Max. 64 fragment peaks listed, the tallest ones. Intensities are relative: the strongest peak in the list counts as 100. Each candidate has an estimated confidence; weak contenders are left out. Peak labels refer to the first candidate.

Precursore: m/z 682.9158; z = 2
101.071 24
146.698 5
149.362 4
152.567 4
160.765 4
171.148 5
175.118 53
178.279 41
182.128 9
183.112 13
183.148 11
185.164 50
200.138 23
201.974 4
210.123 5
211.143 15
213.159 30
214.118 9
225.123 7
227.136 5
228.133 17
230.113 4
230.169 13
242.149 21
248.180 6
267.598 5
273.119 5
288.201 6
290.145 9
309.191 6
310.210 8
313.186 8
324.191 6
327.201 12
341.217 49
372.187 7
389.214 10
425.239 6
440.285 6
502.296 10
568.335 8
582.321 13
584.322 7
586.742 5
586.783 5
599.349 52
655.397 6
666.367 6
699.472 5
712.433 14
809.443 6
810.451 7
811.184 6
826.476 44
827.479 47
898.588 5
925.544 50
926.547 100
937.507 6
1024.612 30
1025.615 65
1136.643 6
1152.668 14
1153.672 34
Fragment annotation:
175.118 y1
290.145 y2
389.214 y3
502.296 y4
599.349 y5
712.433 y6
826.476 y7
925.544 y8
1024.612 y9
1152.668 y10
213.159 b2
341.217 b3
440.285 b4
273.119 y2-NH3
372.187 y3-NH3
582.321 y5-NH3
809.443 y7-NH3
324.191 b3-NH3
185.164 a2
183.148 int(LP-CO)
200.138 int(QV-CO)
211.143 int(LP)
214.118 int(VN)
228.133 int(QV)
242.149 int(LQ)
310.210 int(PIV)
313.186 int(VVN)
327.201 int(QVV)
425.239 int(PIVD)
101.071 immonium Q
827.479 y7 iso1
Putative IDs:
1) VLQVVNLPIVDR (prob. 0.99)
Mods: none
Chemical formula: C62H109N17O17
Calculated monoisotopic mass: 1363.8187 Da
Intensity explained: 61%
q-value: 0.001
Source protein: Prothrombin (F2, A0A8C0SEK6)
Order not fixed by the main ion series: V1-L2

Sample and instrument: The study covers Canis lupus familiaris and Angiostrongylus vasorum. Sample details: material: serum; health: healthy; tmt channels: Angiostrongylus vasorum ESP-treated and PBS control, 5 dogs each; extract: post-polymer N-terminal peptides (TAILS). Enzyme: trypsin. The peptide ions were fragmented by HCD; the mass spectrometer was Orbitrap Fusion Lumos.